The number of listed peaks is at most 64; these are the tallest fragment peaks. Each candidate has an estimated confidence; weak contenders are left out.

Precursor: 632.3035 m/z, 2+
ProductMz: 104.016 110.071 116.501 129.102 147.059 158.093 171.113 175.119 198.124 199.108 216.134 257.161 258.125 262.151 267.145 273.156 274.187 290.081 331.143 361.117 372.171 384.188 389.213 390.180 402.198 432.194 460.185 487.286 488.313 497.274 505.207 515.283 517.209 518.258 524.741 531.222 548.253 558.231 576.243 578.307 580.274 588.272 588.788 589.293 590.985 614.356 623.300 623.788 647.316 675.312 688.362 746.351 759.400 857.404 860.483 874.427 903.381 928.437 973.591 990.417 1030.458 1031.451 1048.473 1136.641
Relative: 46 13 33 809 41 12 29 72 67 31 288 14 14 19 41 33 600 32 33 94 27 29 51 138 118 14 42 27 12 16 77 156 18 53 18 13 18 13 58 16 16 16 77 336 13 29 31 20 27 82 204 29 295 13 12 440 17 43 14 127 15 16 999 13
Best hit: SKC[Propionamide]DAVAEDVR
Probability: 90%
Bonds covered: 10 of 10
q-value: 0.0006
From protein: Saccharopine dehydrogenase (Amuc_0148, B2ULU8)
Organism: Akkermansia muciniphila
Residues whose order the peaks leave open: none
Assigned peaks: 158.093: y1-NH3, 171.113: internal AV, 175.119: y1, 198.124: b2-H2O, 199.108: b2-NH3, 216.134: b2, 257.161: y2-NH3, 274.187: y2, 290.081: internal C[Propionamide]D, 361.117: internal C[Propionamide]DA, 372.171: b3-H2O, 389.213: y3, 390.180: b3, 460.185: internal C[Propionamide]DAV, 505.207: b4, 518.258: y4, 524.741: y9^2, 548.253: a5, 558.231: b5-H2O, 576.243: b5, 580.274: y10-NH3^2, 588.788: y10^2, 589.293: y5, 623.300: precursor-H2O^2, 623.788: precursor-NH3^2, 647.316: a6, 675.312: b6, 688.362: y6, 746.351: b7, 759.400: y7, 857.404: y8-NH3, 874.427: y8, 990.417: b9, 1030.458: y9-H2O, 1031.451: y9-NH3, 1048.473: y9

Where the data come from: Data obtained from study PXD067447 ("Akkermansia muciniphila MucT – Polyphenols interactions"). The sample is from Akkermansia muciniphila ATCC BAA-835. Experimental condition: strain: MucT (ATCC BAA-835); material: cells; medium: basal medium; treatment: vehicle control; time: 21 h. Enzyme: trypsin. Fragmentation by HCD; spectra measured on Orbitrap Exploris 480.